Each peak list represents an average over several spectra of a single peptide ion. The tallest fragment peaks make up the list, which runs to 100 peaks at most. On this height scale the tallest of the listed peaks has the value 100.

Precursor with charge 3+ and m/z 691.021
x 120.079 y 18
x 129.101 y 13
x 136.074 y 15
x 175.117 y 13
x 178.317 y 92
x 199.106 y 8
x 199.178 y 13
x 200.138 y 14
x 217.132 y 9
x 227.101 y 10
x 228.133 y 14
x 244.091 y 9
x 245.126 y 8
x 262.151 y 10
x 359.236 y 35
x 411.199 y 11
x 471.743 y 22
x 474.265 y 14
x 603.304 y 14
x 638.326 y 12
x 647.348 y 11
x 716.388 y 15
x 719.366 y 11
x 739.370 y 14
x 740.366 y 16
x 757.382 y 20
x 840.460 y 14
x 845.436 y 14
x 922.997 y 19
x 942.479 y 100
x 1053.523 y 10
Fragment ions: y1+ +R at 175.12, y3+ +AI at 359.24, y4+ +N(+0.98) at 474.27, y5+ +E at 603.30, y6+ +L at 716.39, y7+ +E at 845.44, y8+ +P at 942.48, y8++ at 471.74, b6+ at 757.38, y9-NH3+ at 1053.52, b3-NH3+ at 411.20, b5-H2O+ at 638.33, b6-H2O+ at 739.37, b6-NH3+ at 740.37, internal TP at 199.11, internal PF-CO at 217.13, internal PE at 227.10, internal PF at 245.13, imm F at 120.08
Peptide call: QWIIDTPFQPELEN(+0.98)AIR
Confidence: high, 99%
Modified residues: deamidation on N14 | Molecular formula: C95H143N23O29 | Calculated monoisotopic mass: 2070.0422 Da | From protein: Phosphoenolpyruvate synthase (ppsA, P23538) | Position in protein: 93-109 | Stretches of unproven order: Q1-T6, P7-Q9, A15-I16

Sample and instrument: Source organism: Escherichia coli. Precursor fragmentation: HCD.